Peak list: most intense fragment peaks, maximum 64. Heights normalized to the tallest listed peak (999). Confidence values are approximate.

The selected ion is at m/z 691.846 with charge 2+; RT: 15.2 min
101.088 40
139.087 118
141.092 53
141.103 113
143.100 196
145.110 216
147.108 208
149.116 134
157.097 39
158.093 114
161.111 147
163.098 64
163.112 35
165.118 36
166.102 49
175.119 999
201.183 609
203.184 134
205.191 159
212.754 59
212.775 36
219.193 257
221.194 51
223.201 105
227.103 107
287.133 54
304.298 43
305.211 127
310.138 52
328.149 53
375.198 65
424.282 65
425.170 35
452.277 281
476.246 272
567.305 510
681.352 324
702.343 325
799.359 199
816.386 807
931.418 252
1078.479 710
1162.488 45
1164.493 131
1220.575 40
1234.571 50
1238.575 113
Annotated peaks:
* 175.119 = y1
* 375.198 = y3
* 476.246 = y4
* 702.343 = y6
* 816.386 = y7
* 931.418 = y8
* 452.277 = b1
* 567.305 = b2
* 681.352 = b3
* 158.093 = y1-NH3
* 287.133 = y2-NH3
* 799.359 = y7-NH3
* 424.282 = a1
* 227.103 = int(PE)
* 310.138 = int(PET-H2O)
* 328.149 = int(PET)
* 305.211 = intact tag
Top candidate: [+304.2054]-FDNPETAER [confident]
Modifications: an iTRAQ 8-plex tag on the N-terminus | Elemental formula: C52[13C]7H91N16[15N]O21 | Monoisotopic mass: 1381.6781 Da | Matched intensity: 53% | Bond coverage: 6 of 8 | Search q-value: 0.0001 | Source protein: Heterogeneous nuclear ribonucleoprotein M (A0A3Q1FUW1) | Location: 599-607 | Precursor neutral mass: 1381.677 Da

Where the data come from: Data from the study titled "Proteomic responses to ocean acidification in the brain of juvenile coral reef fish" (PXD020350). The sample was obtained from Acanthochromis polyacanthus. Proteins were digested with trypsin. Instrument = Q Exactive HF.